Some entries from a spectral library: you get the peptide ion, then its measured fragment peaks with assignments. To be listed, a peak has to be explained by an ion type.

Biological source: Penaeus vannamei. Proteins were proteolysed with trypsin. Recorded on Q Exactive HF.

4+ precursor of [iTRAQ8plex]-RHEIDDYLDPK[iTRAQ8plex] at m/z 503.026
535.776 999 [b6++]
274.685 503 [y2++]
451.313 487 [y1]
548.363 315 [y2]
617.308 246 [b7++]
136.075 234 [Y immonium]
305.207 218 [cleaved tag]
478.263 190 [b5++]
110.071 171 [H immonium]
112.087 105 [R-NH3 immonium]
364.207 103 [b3++]
461.301 95 [b1]
Est. probability: 99%

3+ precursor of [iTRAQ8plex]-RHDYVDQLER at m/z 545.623
357.202 999 [b3++]
175.119 878 [y1]
110.071 630 [H immonium]
609.810 310 [b7++]
348.688 288 [b3-NH3++]
438.732 259 [b4++]
922.463 245 [y7]
660.329 213 [y5]
527.296 182 [y4-H2O]
539.948 173 [precursor-NH3+++]
136.075 168 [Y immonium]
231.158 132 [b1++]
488.267 127 [b5++]
528.272 111 [y4-NH3]
759.395 107 [y6]
Est. probability: 99%